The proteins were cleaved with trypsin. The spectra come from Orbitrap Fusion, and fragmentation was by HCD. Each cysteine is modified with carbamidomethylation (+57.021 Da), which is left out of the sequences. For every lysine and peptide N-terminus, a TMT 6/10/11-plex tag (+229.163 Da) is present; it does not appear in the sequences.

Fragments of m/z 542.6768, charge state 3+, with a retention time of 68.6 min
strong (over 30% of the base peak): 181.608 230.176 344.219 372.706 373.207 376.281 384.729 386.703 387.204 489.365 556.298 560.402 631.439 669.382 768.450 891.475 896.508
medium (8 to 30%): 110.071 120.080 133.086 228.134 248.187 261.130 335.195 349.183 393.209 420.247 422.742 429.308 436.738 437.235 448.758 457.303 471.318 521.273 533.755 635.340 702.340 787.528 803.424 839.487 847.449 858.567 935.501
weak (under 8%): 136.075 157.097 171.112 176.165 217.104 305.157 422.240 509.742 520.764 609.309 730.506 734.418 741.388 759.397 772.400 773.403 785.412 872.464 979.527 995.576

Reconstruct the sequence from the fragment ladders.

Neutral mass 1625.009 Da (precursor m/z 542.6768, 3+).

The y ladder begins at 19.018 (water plus a proton) and is read from the C-terminus:
y1 376.281: +357.263 = K(+229.16)
y2 489.365: +113.084 = L/I
y3 560.402: +71.037 = A
y4 631.439: +71.037 = A
y5 730.506: +99.067 = V
y6 787.528: +57.022 = G
y7 858.567: +71.039 = A
From the end of the y ladder to the whole peptide (MH+): 767.45 = a gap of unknown composition

We read the b series from the N-terminus, starting from a proton (1.007):
b1 344.219: +343.212 = N with the terminal +229.16
b3 556.298: +212.079 = a gap that could be D + P
b4 669.382: +113.084 = L/I
b5 768.450: +99.068 = V
b6 839.487: +71.037 = A
b7 896.508: +57.021 = G
b8 995.576: +99.068 = V

Reading, N- to C-terminus: N(212.079 Da)LVAGVAALK (unresolved stretches are given as masses). Leu and Ile weigh the same, so both are written L.

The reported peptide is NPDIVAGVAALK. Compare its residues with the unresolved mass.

PD accounts for the 212.079 gap (calc. 212.080).
Whole peptide: calculated 1624.992 Da, measured 1625.009.

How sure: very strong
Assignments: y1 at 376.281 | y2 at 489.365 | y3 at 560.402 | y4 at 631.439 | y5 at 730.506 | y6 at 787.528 | y7 at 858.567 | b1 at 344.219 | b3 at 556.298 | b4 at 669.382 | b5 at 768.450 | b6 at 839.487 | b7 at 896.508 | b8 at 995.576 | internal GV at 157.097 | internal VA at 171.112